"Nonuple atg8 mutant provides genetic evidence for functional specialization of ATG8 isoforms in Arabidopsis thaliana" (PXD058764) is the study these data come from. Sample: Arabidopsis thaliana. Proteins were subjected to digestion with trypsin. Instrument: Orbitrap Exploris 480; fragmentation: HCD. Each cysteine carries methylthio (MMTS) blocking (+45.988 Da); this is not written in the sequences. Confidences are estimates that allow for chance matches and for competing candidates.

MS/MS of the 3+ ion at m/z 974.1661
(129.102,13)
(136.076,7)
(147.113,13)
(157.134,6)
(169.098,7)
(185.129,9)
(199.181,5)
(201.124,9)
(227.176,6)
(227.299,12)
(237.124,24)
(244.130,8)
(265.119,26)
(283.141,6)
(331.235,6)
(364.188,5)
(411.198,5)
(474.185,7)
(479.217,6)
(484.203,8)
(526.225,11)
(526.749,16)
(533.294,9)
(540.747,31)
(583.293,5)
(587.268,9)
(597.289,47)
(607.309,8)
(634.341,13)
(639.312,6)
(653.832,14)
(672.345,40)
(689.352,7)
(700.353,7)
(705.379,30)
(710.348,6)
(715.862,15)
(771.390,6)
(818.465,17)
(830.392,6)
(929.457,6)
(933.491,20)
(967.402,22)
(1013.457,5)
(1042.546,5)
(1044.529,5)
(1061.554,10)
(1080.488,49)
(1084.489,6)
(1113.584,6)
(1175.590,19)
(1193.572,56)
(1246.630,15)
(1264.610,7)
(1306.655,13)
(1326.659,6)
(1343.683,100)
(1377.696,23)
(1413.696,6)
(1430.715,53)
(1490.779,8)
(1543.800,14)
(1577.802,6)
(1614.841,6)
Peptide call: TYVDKPNCIILAISPANQDIATSDAIK
Probability: 99%
Error: +1.5 ppm
Bonds covered: 21 of 26
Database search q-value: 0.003
Precursor neutral mass: 2919.476 Da
What each peak is: 1343.68: y13, 1193.57: b10, 1430.72: y14, 1080.49: b9, 597.29: b10 2+, 672.35: y13 2+, 540.75: b9 2+, 705.38: y7, 265.12: b2, 237.12: a2, 1377.70: b12, 967.40: b8, 933.49: y9, 1175.59: y11, 818.47: y8, 1246.63: y12, 715.86: y14 2+, 1543.80: y15, 653.83: b11 2+, 634.34: y6, 129.10: y1-H2O, 147.11: y1, 1306.66: b11, 526.23: PANQD internal, 1061.55: y10, 533.29: y5, 185.13: LA internal, 587.27: PNCII internal, 201.12: IS internal, 484.20: b8 2+, 607.31: b5, 1490.78: b13, 244.13: DK internal, 136.08: immonium Y, 689.35: b12 2+, 474.19: PNCI internal, 169.10: PA internal, 700.35: PNCIIL internal, 639.31: PANQDI internal, 479.22: b4, 1326.66: y13-NH3, 157.13: LA-CO internal, 227.18: II internal, 1413.70: y14-NH3, 283.14: PAN internal, 1577.80: b14, 1614.84: y16, 331.24: y3, 364.19: b3, 411.20: PANQ internal, 199.18: II-CO internal, 1044.53: y10-NH3